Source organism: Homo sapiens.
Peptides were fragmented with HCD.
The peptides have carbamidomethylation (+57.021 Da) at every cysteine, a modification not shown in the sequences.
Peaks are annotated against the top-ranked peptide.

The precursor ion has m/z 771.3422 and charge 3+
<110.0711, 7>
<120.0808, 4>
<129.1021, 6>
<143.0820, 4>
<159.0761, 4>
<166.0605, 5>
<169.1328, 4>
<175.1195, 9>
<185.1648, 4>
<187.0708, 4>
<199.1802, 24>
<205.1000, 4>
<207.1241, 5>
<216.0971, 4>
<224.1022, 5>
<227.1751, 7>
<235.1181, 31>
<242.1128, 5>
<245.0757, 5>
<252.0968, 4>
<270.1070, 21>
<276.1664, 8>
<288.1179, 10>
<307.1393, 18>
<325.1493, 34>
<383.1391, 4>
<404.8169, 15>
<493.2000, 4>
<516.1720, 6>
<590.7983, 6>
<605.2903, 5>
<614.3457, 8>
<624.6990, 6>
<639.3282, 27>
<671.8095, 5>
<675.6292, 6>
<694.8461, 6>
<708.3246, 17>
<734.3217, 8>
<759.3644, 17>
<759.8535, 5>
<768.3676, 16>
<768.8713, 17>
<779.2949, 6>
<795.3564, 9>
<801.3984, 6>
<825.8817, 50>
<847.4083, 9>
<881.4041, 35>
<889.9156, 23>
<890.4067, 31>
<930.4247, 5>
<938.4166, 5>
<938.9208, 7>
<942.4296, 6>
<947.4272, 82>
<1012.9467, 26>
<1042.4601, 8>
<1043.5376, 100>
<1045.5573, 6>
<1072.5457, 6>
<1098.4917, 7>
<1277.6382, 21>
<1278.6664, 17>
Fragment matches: 110.0711 -> imm(H) | 159.0761 -> a2+ | 175.1195 -> y1+ | 187.0708 -> b2+ | 207.1241 -> internal PH-CO | 235.1181 -> internal PH | 245.0757 -> internal DE | 270.1070 -> b3-H2O+ | 276.1664 -> y2+ | 288.1179 -> b3+ | 493.2000 -> internal EEPH | 516.1720 -> b5-H2O+ | 590.7983 -> y10++ | 605.2903 -> y5+ | 639.3282 -> y11++ | 675.6292 -> y17+++ | 694.8461 -> y12-H2O++ | 734.3217 -> y6+ | 759.3644 -> y13-H2O++ | 759.8535 -> y13-NH3++ | 768.3676 -> y13++ | 768.8713 -> y13++ M+1 | 825.8817 -> y14++ | 847.4083 -> y7+ | 881.4041 -> y15-NH3++ | 889.9156 -> y15++ | 938.4166 -> y16-H2O++ | 938.9208 -> y16-NH3++ | 947.4272 -> y16++ | 1012.9467 -> y17++ | 1043.5376 -> y9+ | 1277.6382 -> y11+
Putative IDs:
* EGTMDQDEEPHPVLEAEETR: high, 90%
Elemental formula: C94H146N26O40S; Monoisotopic mass: 2310.9910 Da; Precursor error: +5.9 ppm; Cleavages seen: 14 of 19; Order not fixed by the main ion series: E1-G2, P12-V13, A16-E18